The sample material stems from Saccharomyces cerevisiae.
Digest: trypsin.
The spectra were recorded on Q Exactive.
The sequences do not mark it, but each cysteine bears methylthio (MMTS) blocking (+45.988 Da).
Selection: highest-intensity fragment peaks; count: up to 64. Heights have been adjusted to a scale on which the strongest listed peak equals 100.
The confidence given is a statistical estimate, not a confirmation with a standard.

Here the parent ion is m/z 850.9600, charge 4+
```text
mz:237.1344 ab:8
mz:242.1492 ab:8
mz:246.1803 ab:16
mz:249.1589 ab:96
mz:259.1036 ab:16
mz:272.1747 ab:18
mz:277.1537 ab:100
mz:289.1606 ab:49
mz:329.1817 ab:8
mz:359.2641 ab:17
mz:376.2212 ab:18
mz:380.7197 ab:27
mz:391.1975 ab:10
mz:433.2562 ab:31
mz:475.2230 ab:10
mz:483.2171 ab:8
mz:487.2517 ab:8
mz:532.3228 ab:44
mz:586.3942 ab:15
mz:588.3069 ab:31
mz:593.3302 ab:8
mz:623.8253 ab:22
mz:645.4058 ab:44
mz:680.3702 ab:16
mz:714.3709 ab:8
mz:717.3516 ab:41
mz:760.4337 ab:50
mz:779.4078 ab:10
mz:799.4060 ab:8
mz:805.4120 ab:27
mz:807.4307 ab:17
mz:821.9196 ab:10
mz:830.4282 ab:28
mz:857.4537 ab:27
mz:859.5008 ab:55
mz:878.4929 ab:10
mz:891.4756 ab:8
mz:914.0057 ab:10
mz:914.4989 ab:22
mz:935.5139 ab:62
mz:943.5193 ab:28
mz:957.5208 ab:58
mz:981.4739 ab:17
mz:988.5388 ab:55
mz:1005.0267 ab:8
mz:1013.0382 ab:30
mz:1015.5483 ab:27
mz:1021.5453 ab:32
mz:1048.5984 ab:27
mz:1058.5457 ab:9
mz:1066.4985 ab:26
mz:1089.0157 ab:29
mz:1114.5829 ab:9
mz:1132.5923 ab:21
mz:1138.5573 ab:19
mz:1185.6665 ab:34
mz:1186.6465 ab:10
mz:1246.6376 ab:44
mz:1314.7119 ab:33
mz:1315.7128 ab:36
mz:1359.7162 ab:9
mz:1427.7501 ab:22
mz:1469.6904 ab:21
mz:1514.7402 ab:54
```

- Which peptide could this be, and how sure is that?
  1. PVVHVIDVESGNLQSLTNAIEHLGYEVQLVK	99%

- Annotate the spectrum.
  246.1803 → y2
359.2641 → y3
586.3942 → y5
878.4929 → y7
935.5139 → y8
1048.5984 → y9
1185.6665 → y10
593.3302 → y10^2
1314.7119 → y11
857.4537 → y15^2
914.0057 → y16^2
957.5208 → y17^2
1021.5453 → y18^2
433.2562 → b4
532.3228 → b5
645.4058 → b6
760.4337 → b7
380.7197 → b7^2
859.5008 → b8
988.5388 → b9
1132.5923 → b11
1246.6376 → b12
623.8253 → b12^2
1359.7162 → b13
680.3702 → b13^2
1013.0382 → y18-NH3^2
1114.5829 → b11-H2O
779.4078 → b15-NH3^2
237.1344 → int(VH)
242.1492 → int(LQ)
259.1036 → int(SGN)
329.1817 → int(LQS)
1315.7128 → y11 isotope

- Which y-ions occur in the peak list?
  y2, y3, y5, y7, y8, y9, y10, y11, y15, y16, y17 and y18.